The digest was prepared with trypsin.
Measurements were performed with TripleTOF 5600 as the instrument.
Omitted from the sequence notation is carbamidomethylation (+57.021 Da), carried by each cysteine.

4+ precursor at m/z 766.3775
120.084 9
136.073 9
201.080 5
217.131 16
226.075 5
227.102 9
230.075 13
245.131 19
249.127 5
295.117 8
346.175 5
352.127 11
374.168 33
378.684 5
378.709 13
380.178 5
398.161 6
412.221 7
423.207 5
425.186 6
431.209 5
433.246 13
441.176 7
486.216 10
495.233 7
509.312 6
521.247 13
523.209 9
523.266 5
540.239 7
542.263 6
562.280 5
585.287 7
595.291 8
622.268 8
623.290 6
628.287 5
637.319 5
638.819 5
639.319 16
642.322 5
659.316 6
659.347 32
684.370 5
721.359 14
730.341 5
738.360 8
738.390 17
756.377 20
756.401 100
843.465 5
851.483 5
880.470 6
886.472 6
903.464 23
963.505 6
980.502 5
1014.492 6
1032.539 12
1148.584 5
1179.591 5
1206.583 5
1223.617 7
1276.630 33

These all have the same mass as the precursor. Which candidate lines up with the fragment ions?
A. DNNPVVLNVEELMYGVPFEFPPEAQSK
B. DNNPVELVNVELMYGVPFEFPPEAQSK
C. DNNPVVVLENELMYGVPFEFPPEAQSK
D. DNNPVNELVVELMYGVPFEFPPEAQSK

Option C. Match counts for b and y ions: 12 for A, 11 for B, 14 for C and 11 for D.

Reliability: 0.99
Ions assigned:
  433.246 y4
  562.280 y5
  659.347 y6
  756.377 y7
  903.464 y8
  1179.591 y10
  1276.630 y11
  638.819 y11(2+)
  230.075 b2
  441.176 b4
  540.239 b5
  639.319 b6
  738.390 b7
  851.483 b8
  980.502 b9
  1223.617 b11
  642.322 y6-17
  1014.492 y9-18
  523.209 b5-17
  721.359 b7-17
  1206.583 b11-17
  521.247 internal-PFEF
  120.084 immonium F